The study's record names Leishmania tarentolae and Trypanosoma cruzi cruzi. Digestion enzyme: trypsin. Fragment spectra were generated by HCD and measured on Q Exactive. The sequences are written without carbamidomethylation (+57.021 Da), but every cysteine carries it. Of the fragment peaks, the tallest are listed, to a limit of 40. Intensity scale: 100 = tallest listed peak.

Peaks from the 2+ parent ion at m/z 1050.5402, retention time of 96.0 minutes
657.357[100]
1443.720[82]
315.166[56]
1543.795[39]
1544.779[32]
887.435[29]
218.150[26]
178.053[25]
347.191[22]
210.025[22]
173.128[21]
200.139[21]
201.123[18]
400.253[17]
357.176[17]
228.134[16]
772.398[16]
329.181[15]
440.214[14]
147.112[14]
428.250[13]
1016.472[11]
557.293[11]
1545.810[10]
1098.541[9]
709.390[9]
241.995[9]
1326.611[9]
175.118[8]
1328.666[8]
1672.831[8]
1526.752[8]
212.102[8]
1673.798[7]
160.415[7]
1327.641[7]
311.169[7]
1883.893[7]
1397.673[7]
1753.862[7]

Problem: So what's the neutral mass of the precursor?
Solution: 2099.066 Da, calculated as (m/z − 1.00728) × 2.

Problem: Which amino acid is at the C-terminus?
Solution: That is lysine (K).

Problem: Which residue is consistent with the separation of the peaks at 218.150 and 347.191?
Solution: Delta = 129.041; match: glutamate (E) (residue mass 129.043).

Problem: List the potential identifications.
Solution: TVNIEPGSNRFLDPNVEAK
Posterior probability: 0.99

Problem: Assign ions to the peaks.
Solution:
657.357: y6+
1443.720: b13+
315.166: b3+
1543.795: y14+
218.150: y2+
347.191: y3+
173.128: a2+
200.139: y2-H2O+
201.123: b2+
400.253: a4+
357.176: internal NIE
228.134: internal NI
329.181: y3-H2O+
440.214: internal LDPN
147.112: y1+
428.250: b4+
557.293: b5+
1672.831: y15+
1526.752: y14-NH3+
212.102: internal PN
311.169: internal PNV

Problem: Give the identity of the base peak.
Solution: For m/z 657.357, the assignment is y6+: the last 6 residues (PNVEAK), charge 1+.